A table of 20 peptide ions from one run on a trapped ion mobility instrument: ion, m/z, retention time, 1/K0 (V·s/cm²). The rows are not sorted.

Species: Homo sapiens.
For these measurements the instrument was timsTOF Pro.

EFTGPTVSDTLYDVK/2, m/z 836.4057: 63.7 min, 1/K0 1.090
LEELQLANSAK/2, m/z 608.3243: 43.4 min, 1/K0 0.933
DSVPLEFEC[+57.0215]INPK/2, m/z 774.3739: 67.0 min, 1/K0 1.050
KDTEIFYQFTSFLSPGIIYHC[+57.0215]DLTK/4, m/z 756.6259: 99.1 min, 1/K0 0.968
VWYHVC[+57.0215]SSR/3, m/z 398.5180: 28.7 min, 1/K0 0.782
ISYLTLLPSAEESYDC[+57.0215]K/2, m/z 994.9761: 78.9 min, 1/K0 1.177
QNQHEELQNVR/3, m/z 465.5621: 17.7 min, 1/K0 0.795
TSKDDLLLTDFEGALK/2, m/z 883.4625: 77.2 min, 1/K0 1.115
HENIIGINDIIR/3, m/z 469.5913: 61.3 min, 1/K0 0.791
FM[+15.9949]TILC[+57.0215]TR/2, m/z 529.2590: 45.0 min, 1/K0 0.868
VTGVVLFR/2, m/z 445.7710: 52.6 min, 1/K0 0.809
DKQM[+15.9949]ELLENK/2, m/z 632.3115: 23.3 min, 1/K0 0.905
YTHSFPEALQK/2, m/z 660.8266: 34.4 min, 1/K0 0.968
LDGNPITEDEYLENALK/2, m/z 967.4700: 77.0 min, 1/K0 1.154
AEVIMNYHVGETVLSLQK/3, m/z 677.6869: 68.0 min, 1/K0 0.947
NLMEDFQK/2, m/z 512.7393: 45.6 min, 1/K0 0.872
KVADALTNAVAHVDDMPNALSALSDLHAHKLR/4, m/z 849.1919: 78.4 min, 1/K0 1.057
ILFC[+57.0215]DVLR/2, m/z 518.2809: 68.2 min, 1/K0 0.885
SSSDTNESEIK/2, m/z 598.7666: 13.6 min, 1/K0 0.882
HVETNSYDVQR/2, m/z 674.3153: 19.6 min, 1/K0 0.955